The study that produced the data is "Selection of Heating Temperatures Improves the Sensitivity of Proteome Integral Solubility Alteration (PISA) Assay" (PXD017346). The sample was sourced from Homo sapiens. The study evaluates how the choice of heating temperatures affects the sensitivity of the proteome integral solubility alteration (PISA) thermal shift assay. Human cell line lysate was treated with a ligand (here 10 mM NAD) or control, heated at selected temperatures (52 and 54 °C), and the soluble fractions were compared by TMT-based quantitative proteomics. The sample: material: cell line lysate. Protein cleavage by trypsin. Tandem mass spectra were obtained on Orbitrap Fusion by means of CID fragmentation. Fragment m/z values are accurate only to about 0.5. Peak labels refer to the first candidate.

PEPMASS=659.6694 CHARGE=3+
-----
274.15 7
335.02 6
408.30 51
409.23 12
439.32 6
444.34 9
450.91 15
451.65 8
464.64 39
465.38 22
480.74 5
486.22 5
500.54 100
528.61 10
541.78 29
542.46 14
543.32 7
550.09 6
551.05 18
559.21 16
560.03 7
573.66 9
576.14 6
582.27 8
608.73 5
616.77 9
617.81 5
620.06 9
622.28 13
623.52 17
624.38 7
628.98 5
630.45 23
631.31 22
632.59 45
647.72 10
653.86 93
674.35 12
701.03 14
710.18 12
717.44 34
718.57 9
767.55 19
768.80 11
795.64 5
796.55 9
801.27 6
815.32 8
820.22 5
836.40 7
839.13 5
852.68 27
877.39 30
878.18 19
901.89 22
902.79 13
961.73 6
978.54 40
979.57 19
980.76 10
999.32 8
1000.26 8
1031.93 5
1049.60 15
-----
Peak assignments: y2 +VR = 274.15, y4 +GI = 444.34, y6 +AD = 630.45, y7 +S = 717.44, y8 +C(+57.02) = 877.39, y8++ = 439.32, y9 +T = 978.54, y10 +A = 1049.60, b5 = 815.32, b5++ = 408.30, b6++ +L = 464.64, b7++ +A = 500.54, b8++ +T = 551.05, b10++ +C(+57.02)S = 674.35, b11++ +A = 710.18, b12++ +D = 767.55, b14++ +GI = 852.68, b15++ +V = 901.89, y9-H2O++ = 480.74, b11-H2O++ = 701.03, precursor-H2O+++ = 653.86, y7 iso1 = 718.57, y9 iso1 = 979.57
Top hit: (+229.16)-HMGLM(+15.99)LATC(+57.02)SADGIVR
Estimated probability: 0.70
Not ruled out: (+229.16)-HM(+15.99)GLMLATC(+57.02)SADGIVR (0.25)
Source protein: Nucleoporin SEH1 (SEH1L, Q96EE3); Location: 125-140; Taxon: Homo sapiens; Observed mass: 1975.986 Da